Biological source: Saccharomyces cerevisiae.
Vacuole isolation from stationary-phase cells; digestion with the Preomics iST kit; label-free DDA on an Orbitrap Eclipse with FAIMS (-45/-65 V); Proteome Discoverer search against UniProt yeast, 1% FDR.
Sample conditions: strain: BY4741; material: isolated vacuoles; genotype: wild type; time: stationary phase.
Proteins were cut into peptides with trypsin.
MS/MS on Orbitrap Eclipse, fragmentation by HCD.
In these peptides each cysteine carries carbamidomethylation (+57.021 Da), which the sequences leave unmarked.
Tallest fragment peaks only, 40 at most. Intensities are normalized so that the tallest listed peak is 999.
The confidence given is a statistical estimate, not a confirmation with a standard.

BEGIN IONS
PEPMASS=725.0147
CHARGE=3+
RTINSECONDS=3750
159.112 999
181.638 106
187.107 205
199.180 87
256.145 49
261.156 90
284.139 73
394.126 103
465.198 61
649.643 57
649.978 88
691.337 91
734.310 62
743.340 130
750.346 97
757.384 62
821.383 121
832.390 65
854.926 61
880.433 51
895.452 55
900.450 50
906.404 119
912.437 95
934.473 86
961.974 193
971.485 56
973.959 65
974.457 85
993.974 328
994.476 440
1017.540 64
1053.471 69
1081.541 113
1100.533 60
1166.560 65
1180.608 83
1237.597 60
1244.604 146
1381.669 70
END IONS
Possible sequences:
1. SVYDDVLHYFLANDM[Oxidation]INK: confident, 99%
Calculated monoisotopic mass: 2172.0198 Da; Error: +1.2 ppm; Matched intensity: 71%; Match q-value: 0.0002; Organism: Saccharomyces cerevisiae; Stretches of unproven order: S1-V2, D5-L7, N13-I16, N17-K18
Ions assigned: 159.112 is a_2, 187.107 is b_2, 261.156 is y_2, 394.126 is int. YDD, 465.198 is b_4, 691.337 is y_11^2, 750.346 is y_6, 757.384 is y_7-CH4SO, 821.383 is y_7, 854.926 is y_14^2, 912.437 is y_15^2, 934.473 is y_8, 961.974 is y_16-CH4SO^2, 993.974 is y_16^2, 994.476 is y_16^2 iso1, 1017.540 is y_9-CH4SO, 1081.541 is y_9, 1180.608 is y_10-CH4SO, 1244.604 is y_10, 1381.669 is y_11